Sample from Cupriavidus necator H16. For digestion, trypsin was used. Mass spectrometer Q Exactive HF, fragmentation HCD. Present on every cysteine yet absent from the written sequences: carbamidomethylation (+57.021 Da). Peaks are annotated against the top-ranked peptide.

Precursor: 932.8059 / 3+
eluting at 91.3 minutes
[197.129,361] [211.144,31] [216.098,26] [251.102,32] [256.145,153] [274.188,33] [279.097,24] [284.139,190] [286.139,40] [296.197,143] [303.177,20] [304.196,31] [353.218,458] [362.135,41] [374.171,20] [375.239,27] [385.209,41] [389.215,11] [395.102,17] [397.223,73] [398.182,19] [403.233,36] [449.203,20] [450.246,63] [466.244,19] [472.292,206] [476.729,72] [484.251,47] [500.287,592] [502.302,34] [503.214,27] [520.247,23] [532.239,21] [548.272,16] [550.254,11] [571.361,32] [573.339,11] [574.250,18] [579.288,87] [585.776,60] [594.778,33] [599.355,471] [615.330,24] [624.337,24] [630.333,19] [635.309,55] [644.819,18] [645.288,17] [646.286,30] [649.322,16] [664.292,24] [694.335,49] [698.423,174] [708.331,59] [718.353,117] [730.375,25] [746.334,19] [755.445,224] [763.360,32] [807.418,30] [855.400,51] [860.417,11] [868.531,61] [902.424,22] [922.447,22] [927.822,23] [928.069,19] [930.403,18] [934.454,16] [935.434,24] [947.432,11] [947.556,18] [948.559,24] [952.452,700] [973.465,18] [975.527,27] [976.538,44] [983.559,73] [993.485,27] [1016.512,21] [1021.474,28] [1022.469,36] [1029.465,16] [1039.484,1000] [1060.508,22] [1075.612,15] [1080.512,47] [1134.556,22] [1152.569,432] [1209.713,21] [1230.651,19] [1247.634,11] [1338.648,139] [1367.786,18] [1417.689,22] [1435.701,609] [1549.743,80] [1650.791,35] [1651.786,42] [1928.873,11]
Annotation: 303.177 y2 +QR | 450.246 y3 +F | 579.288 y4 +E | 708.331 y5 +E | 855.400 y6 +F | 952.452 y7 +P | 476.729 y7²⁺ | 1039.484 y8 +S | 520.247 y8²⁺ | 1152.569 y9 +L | 1338.648 y10 +W | 1435.701 y11 +P | 718.353 y11²⁺ | 1549.743 y12 +N | 1650.791 y13 +T | 1928.873 y15 +DY | 197.129 b2 +[+26.0157]-VA | 296.197 b3 +V | 353.218 b4 +G | 500.287 b5 +F | 599.355 b6 +V | 698.423 b7 +V | 755.445 b8 +G | 868.531 b9 +L | 983.559 b10 +D | 935.434 y7-NH3 | 1134.556 y9-H2O | 1417.689 y11-H2O | 472.292 a5 | 571.361 a6 | 216.098 int. TN | 251.102 int. DY-CO | 256.145 int. PW-CO | 279.097 int. DY | 284.139 int. PW | 286.139 int. GLD | 374.171 int. PFE | 385.209 int. VGLD | 397.223 int. PWL | 398.182 int. NPW | 403.233 int. VGFV | 449.203 int. GLDY | 503.214 int. PFEE | 1651.786 y13 isotope
Best match: [+26.0157]-VAVGFVVGLDYTNPWLSPFEEFQR [probable, 90%]
Intensity explained: 84% | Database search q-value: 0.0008 | From protein: Electron transfer flavoprotein-ubiquinone oxidoreductase (fixC, Q0KC07) | Taxon: Cupriavidus necator | Observed mass: 2795.396 Da